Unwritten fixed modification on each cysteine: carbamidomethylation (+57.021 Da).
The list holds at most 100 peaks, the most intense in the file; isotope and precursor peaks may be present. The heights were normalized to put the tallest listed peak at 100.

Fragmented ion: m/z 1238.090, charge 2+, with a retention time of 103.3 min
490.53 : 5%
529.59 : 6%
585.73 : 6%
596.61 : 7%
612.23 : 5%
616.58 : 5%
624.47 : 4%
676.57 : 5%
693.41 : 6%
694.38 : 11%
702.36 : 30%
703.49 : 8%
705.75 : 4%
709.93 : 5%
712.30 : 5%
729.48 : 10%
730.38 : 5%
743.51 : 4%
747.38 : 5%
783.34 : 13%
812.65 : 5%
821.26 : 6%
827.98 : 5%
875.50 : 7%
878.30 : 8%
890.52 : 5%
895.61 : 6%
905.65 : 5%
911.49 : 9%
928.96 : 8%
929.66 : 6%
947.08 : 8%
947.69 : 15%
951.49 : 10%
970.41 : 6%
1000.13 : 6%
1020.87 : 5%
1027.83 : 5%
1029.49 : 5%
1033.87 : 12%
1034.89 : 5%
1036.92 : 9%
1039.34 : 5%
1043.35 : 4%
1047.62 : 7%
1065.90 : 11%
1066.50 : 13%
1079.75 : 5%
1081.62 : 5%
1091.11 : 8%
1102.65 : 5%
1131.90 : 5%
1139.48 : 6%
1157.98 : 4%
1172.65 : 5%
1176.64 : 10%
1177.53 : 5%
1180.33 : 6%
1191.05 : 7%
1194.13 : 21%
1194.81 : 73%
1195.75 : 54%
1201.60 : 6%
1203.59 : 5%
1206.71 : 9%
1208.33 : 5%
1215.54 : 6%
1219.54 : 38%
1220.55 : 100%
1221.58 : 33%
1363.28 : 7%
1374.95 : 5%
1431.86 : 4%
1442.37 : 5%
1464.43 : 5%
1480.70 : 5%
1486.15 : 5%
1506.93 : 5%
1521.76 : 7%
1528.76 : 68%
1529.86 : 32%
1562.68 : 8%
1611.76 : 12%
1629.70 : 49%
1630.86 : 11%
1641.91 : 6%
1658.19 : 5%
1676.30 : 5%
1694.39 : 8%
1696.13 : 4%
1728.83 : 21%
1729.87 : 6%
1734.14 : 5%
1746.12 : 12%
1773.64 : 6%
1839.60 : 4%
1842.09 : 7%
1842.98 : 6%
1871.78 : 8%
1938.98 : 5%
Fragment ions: 702.36 [y5], 1528.76 [y13], 1629.70 [y14 +T], 1728.83 [y15 +V], 1842.09 [y16 +I], 1194.81 [y21^2], 747.38 [b7], 947.69 [b9 +VT], 1611.76 [y14-18], 729.48 [b7-18], 703.49 [y5 13C], 1529.86 [y13 13C], 1630.86 [y14 13C], 1729.87 [y15 13C], 1842.98 [y16 13C]
Ranked matches: {"SESDSQIVTPGELVTDDPIWMR": 0.90}
Mods: none | Elemental formula: C106H167N27O39S | Bonds covered: 6 of 21 | Protein: Exosome complex component RRP4 (RRP4, P38792) | Position in protein: 48-69 | Species: Saccharomyces cerevisiae | Measured neutral mass: 2474.165 Da | Order not fixed by the main ion series: E2-Q6, P10-D17, P18-R22

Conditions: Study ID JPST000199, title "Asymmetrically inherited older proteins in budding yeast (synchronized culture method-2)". Derived from Saccharomyces cerevisiae. Recorded for this sample: run type: fraction series; material: daughter cells; time: one synchronized cell cycle from virgin G1 cells; fraction: 1. Protease for the digest: trypsin. Instrument used: LTQ Orbitrap. Fragment m/z values are accurate only to about 0.5.